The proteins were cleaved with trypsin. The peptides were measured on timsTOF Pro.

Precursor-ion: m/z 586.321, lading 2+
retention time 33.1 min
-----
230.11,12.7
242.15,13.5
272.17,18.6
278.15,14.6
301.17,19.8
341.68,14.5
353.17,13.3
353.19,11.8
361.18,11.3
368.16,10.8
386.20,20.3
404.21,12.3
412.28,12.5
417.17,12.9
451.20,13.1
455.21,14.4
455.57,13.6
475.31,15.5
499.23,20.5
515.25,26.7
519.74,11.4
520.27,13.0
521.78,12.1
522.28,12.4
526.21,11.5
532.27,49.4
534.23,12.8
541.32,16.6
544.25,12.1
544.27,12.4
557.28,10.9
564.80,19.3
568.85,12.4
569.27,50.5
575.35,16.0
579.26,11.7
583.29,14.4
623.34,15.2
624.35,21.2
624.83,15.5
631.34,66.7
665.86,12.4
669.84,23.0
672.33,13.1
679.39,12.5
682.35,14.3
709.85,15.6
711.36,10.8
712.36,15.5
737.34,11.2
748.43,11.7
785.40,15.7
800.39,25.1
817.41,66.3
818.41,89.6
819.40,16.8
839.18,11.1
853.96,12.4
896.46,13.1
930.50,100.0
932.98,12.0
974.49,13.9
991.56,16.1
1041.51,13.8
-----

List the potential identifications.
LQLWVQEQK
How sure: confident, 99%

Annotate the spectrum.
242.15 [b2+]; 386.20 [y3-H2O+]; 404.21 [y3+]; 515.25 [y4-NH3+]; 532.27 [y4+]; 541.32 [b4+]; 623.34 [b5-NH3+]; 631.34 [y5+]; 800.39 [y6-NH3+]; 817.41 [y6+]; 930.50 [y7+]; 1041.51 [y8-NH3+]

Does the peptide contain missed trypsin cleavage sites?
No site was missed.

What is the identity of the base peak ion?
Identity of m/z 930.50: y7+ - the last 7 residues (LWVQEQK), charge 1+.

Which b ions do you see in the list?
b2 and b4.